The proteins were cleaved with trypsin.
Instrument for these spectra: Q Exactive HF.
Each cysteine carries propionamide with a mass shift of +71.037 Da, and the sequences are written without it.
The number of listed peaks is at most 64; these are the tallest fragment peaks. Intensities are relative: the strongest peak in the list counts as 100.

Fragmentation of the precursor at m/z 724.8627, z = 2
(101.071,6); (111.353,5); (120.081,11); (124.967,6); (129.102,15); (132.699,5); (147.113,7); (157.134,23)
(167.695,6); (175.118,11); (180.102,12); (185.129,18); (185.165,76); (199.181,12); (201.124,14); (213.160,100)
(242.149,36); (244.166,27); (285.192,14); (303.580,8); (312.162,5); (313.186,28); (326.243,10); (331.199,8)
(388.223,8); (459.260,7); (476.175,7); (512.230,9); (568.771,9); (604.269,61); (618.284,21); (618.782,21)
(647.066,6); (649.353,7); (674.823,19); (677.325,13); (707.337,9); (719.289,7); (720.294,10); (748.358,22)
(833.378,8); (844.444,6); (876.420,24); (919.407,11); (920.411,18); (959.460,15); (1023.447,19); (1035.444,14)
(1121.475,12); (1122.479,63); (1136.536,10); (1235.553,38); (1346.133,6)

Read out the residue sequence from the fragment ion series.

For precursor m/z 724.8627 and charge 2+: neutral mass 1447.711 Da.

y series read C-terminus first; origin at water plus a proton (19.018):
y1 147.113: +128.095 = K
y2 244.166: +97.053 = P
y3 331.199: +87.033 = S
y4 388.223: +57.024 = G
y5 459.260: +71.037 = A
y ion 677.325: +218.065 = a gap that may be A + M(+15.99), or M + S (this step gives no order)
y ion 748.358: +71.033 = A
y ion 876.420: +128.062 = Q
y ion 1023.447: +147.027 = M(+15.99)
y ion 1136.536: +113.089 = L/I
From the final y ion to the full peptide (MH+): 312.18 = an unread stretch

b ions in order from the N-terminus, measured from a proton (1.007):
b2 185.129: +184.122 = a gap that may be A + L/I (this step gives no order)
b3 242.149: +57.020 = G
b4 313.186: +71.037 = A

Reading, N- to C-terminus: <gap 184.122>GALM[+15.9949]QA<gap 218.065>AGSPK (unresolved stretches are given as masses). L = Leu or Ile.

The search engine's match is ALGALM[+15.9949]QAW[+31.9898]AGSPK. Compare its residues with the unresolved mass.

Gap 184.122 -> AL (184.121)
Gap 218.065 -> W[+31.9898] (218.069)
The peptide's calculated mass is 1447.713 Da.

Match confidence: strong, 90%
Annotated peaks:
147.113 → y1
244.166 → y2
331.199 → y3
388.223 → y4
459.260 → y5
677.325 → y6
748.358 → y7
876.420 → y8
1023.447 → y9
512.230 → y9(2+)
1136.536 → y10
568.771 → y10(2+)
185.129 → b2
242.149 → b3
313.186 → b4
129.102 → y1-H2O
959.460 → y9-CH4SO
157.134 → a2
285.192 → a4
101.071 → imm(Q)